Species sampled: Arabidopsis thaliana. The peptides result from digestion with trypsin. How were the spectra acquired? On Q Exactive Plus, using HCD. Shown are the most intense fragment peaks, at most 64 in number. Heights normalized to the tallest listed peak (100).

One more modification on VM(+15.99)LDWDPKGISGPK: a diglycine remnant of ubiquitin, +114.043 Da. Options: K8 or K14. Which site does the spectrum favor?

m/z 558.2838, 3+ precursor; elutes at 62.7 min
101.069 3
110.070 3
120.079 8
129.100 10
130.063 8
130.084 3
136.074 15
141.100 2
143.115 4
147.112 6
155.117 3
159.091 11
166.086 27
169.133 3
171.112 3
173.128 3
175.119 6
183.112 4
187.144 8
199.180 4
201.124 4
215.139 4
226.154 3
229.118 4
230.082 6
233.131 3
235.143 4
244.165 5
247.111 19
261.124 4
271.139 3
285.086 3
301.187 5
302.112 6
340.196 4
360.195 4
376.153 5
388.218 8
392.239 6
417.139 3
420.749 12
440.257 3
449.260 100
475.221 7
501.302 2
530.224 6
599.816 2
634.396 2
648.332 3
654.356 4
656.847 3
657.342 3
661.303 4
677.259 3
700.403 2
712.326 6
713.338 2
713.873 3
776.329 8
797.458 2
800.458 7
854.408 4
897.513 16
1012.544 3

Take y1 at 147.112, y3 at 301.187 and y4 at 388.218: this evidence fits K8 and not K14. Site assignment: K8 (VM(+15.99)LDWDPK(+114.04)GISGPK).

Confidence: 99%
Fragment matches: 130.084 = y1-NH3; 147.112 = y1; 159.091 = imm(W); 171.112 = internal GI; 173.128 = internal IS-CO; 183.112 = b2-CH4SO; 201.124 = internal IS; 226.154 = y2-H2O; 229.118 = internal LD; 233.131 = internal M(+15.99)L-CO; 244.165 = y2; 247.111 = b2; 261.124 = internal M(+15.99)L; 301.187 = y3; 302.112 = internal DW; 340.196 = internal PK(+114.04); 360.195 = b3; 376.153 = internal M(+15.99)LD; 388.218 = y4; 417.139 = internal DWD; 440.257 = y8-H2O++; 449.260 = y8++; 475.221 = b4; 501.302 = y5; 530.224 = internal LDWD; 599.816 = y10++; 654.356 = internal PK(+114.04)GISG; 661.303 = b5; 712.326 = b6-CH4SO; 713.873 = y12++; 776.329 = b6; 800.458 = y7; 897.513 = y8; 1012.544 = y9